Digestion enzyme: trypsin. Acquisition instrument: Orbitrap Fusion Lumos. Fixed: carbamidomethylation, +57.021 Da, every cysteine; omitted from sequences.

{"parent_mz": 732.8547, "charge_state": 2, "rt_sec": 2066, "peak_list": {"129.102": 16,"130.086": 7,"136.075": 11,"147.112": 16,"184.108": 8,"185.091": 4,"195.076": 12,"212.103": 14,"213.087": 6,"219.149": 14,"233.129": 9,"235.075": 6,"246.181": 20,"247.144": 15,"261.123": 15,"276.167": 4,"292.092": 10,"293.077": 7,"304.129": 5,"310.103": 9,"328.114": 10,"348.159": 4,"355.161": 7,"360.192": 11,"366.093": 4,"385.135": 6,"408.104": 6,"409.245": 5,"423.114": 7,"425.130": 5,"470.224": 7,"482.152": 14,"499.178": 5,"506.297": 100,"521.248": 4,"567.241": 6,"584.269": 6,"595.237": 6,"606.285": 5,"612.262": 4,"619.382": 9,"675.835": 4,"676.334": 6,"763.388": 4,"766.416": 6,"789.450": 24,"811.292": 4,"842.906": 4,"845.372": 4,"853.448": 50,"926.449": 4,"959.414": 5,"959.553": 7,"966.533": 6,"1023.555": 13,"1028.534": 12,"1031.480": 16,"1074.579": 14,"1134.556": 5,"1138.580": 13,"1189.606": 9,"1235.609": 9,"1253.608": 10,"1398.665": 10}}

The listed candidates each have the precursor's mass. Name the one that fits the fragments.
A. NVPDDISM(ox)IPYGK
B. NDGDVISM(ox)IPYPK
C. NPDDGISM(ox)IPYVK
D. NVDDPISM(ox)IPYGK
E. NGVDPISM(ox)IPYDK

Answer: C

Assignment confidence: 99%
Assigned peaks: y(1)-18 (129.102), y(1)-17 (130.086), immonium Y (136.075), y(1) (147.112), a(2) (184.108), internal PD-28 (185.091), b(2)-17 (195.076), b(2) (212.103), internal PD (213.087), internal PY-28 (233.129), internal SM(ox) (235.075), y(2) (246.181), internal PY (261.123), b(3)-17 (310.103), internal PDD (328.114), internal ISM(ox) (348.159), internal PYV (360.192), internal PDDG (385.135), y(3) (409.245), b(4)-17 (425.130), b(5)-17 (482.152), b(5) (499.178), y(4) (506.297), a(6) (584.269), b(6)-17 (595.237), b(6) (612.262), y(5) (619.382), y(12)^2 (675.835), y(12)^2+i (676.334), y(6) (766.416), y(7)-64 (789.450), y(7) (853.448), b(9) (959.414), y(9)-64 (959.553), y(8) (966.533), y(9) (1023.555), y(10)-64 (1074.579), y(10) (1138.580), y(11)-64 (1189.606), y(11)-18 (1235.609), y(11) (1253.608)